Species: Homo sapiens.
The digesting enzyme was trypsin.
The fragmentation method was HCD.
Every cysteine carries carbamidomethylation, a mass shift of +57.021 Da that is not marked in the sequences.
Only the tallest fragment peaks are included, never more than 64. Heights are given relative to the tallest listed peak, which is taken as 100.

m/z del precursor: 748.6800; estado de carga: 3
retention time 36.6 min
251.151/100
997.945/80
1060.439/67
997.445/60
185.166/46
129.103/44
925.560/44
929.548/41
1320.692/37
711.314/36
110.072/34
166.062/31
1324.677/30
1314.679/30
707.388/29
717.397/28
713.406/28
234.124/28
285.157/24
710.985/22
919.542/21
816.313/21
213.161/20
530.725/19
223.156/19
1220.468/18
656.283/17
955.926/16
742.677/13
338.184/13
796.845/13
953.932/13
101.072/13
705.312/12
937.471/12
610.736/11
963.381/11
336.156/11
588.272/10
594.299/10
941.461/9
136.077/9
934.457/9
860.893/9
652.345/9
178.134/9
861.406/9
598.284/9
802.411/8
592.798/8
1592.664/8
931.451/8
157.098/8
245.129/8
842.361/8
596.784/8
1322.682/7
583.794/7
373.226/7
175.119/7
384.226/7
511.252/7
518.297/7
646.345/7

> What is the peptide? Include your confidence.
1. LHSGEKPFKCPFCSYACR | 99%

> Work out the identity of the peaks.
| m/z | ion |
|---|---|
| 110.072 | imm(H) |
| 136.077 | imm(Y) |
| 175.119 | y1 |
| 223.156 | a2 |
| 251.151 | b2 |
| 338.184 | b3 |
| 373.226 | internal KPF |
| 530.725 | y8²⁺ |
| 583.794 | b10-H2O²⁺ |
| 592.798 | b10²⁺ |
| 610.736 | y9²⁺ |
| 652.345 | b6 |
| 656.283 | y5 |
| 710.985 | y17³⁺ |
| 711.314 | y17³⁺ 13C |
| 742.677 | prec-H2O³⁺ |
| 796.845 | y12²⁺ |
| 816.313 | y6 |
| 860.893 | y13²⁺ |
| 953.932 | y15²⁺ |
| 963.381 | y7 |
| 997.445 | y16²⁺ |
| 997.945 | y16²⁺ 13C |
| 1060.439 | y8 |
| 1220.468 | y9 |